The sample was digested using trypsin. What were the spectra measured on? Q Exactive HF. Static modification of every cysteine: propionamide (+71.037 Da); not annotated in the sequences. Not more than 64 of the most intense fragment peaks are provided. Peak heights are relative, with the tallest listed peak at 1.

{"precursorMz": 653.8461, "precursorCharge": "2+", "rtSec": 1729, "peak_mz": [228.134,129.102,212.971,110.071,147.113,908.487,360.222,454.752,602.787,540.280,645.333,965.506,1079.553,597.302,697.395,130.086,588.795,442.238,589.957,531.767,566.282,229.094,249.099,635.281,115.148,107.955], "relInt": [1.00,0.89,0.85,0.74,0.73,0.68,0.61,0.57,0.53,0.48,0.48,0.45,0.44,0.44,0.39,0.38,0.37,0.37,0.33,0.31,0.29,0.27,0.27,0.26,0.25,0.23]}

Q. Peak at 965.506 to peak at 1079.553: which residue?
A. Taking the difference yields 114.047, in agreement with asparagine (N), residue mass 114.043.

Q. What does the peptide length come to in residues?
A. Number of residues: 13.

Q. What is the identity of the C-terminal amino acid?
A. Residue: lysine (K).

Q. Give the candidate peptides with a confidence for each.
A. INNGPNSLHGGVK
Confidence in the match: 99%

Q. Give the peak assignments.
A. 147.11 y1, 360.22 y4, 697.40 y7, 908.49 y9, 454.75 y9²⁺, 965.51 y10, 1079.55 y11, 540.28 y11²⁺, 597.30 y12²⁺, 228.13 b2, 129.10 y1-H2O, 130.09 y1-NH3, 531.77 y11-NH3²⁺, 588.80 y12-NH3²⁺, 645.33 precursor-NH3²⁺, 229.09 internal NN, 110.07 H immonium

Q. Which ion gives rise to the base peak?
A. Peak m/z 228.134 -> b2: the first 2 residues (IN), charge 1+.

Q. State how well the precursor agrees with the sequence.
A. Compared with the calculated m/z (653.8468), the error amounts to -1.0 ppm.

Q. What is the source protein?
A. Galactose mutarotase (GALM, Q5EA79), residues 99 to 111.

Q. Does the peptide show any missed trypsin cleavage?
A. None present.